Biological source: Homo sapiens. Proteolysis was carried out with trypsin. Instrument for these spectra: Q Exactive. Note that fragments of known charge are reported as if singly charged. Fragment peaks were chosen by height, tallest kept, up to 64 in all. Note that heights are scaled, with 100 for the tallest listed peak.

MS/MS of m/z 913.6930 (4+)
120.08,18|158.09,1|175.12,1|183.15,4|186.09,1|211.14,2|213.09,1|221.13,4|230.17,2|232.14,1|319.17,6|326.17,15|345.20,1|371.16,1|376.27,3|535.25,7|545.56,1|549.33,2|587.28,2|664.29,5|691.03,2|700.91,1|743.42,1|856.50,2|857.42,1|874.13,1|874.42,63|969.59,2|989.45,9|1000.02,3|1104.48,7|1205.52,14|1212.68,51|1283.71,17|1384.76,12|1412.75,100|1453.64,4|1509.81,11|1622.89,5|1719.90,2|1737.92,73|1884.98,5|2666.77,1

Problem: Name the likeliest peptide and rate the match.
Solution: (+229.16)-DRIELLQDAEPLDFNAETFTDDPLESESGR (near certain, 99%)

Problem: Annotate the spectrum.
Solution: Imm-F = 120.08 | y1-NH3 = 158.09 | y1 = 175.12 | PL-CO internal = 183.15 | NA internal = 186.09 | PL internal = 211.14 | DP internal = 213.09 | cleaved tag = 230.17 | y2 = 232.14 | y3 = 319.17 | PLD internal = 326.17 | b1 = 345.20 | y5 = 535.25 | b7++ = 549.33 | PLDFN internal = 587.28 | y6 = 664.29 | b4 = 743.42 | b5 = 856.50 | y8 = 874.42 | b6 = 969.59 | y9 = 989.45 | b15++ = 1000.02 | y10 = 1104.48 | y11 = 1205.52 | b8 = 1212.68 | b9 = 1283.71 | a10 = 1384.76 | b10 = 1412.75 | y13 = 1453.64 | b11 = 1509.81 | b12 = 1622.89 | b13-H2O = 1719.90 | b13 = 1737.92 | b14 = 1884.98

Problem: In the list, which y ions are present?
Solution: y1, y2, y3, y5, y6, y8, y9, y10, y11 and y13.